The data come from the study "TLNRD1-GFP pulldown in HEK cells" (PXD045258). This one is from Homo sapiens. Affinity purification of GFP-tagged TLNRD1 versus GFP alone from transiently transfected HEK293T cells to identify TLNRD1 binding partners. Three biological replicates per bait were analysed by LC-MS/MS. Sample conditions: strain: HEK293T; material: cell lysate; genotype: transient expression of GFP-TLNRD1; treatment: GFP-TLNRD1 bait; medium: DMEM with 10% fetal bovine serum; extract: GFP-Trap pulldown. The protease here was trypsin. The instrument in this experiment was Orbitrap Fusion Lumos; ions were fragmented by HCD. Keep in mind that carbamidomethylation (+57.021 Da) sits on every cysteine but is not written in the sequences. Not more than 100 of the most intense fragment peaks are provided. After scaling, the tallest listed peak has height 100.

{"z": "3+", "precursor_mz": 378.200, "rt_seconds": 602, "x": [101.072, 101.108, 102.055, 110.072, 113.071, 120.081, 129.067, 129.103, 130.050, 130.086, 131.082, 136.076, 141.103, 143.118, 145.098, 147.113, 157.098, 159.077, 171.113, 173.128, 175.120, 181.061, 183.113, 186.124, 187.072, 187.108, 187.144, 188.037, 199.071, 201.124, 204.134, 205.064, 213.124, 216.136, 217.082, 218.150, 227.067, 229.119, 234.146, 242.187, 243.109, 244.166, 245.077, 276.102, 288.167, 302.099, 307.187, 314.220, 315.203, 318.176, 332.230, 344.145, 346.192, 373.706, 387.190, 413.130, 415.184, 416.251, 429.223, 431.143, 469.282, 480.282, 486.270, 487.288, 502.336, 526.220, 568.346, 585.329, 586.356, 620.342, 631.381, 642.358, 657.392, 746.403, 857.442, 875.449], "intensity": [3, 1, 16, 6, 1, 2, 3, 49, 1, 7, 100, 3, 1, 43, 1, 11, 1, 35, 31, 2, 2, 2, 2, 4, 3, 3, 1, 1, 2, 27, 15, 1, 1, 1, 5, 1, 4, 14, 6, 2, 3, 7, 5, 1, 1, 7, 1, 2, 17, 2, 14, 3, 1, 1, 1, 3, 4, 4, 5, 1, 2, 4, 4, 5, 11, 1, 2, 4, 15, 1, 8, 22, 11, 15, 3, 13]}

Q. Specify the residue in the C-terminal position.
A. The residue is lysine (K).

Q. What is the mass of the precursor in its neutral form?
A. 1131.578 Da. Working: subtract the proton mass 1.00728 from the m/z, then multiply by 3.

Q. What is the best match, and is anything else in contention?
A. SAVEDEGLKGK
Match probability: 99%

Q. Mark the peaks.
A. 101.108: imm(K), 102.055: imm(E), 129.103: y1-H2O, 130.086: y1-NH3, 131.082: a2, 143.118: internal AV-CO, 147.113: y1, 159.077: b2, 171.113: internal AV, 186.124: y2-H2O, 187.072: internal EG, 187.108: y2-NH3, 201.124: internal VE-CO, 204.134: y2, 217.082: internal ED-CO, 227.067: internal ED-H2O, 229.119: internal VE, 242.187: internal LK, 245.077: internal ED, 302.099: internal DEG, 307.187: y6-H2O²⁺, 314.220: y3-H2O, 315.203: y3-NH3, 332.230: y3, 344.145: internal VED, 373.706: y7²⁺, 387.190: b4, 415.184: internal AVED, 429.223: y8-H2O²⁺, 431.143: internal EDEG, 502.336: y5, 631.381: y6, 746.403: y7, 857.442: y8-H2O, 875.449: y8

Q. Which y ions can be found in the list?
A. y1, y2, y3, y5, y6, y7 and y8.

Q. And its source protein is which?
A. Heat shock 70 kDa protein 1A (HSPA1A, P0DMV8), residues 551 to 561.

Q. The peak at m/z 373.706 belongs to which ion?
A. The peak at m/z 373.706 is y7²⁺: the last 7 residues (DEGLKGK), charge 2+.

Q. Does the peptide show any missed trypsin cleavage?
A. Yes; the enzyme missed 1, after K9.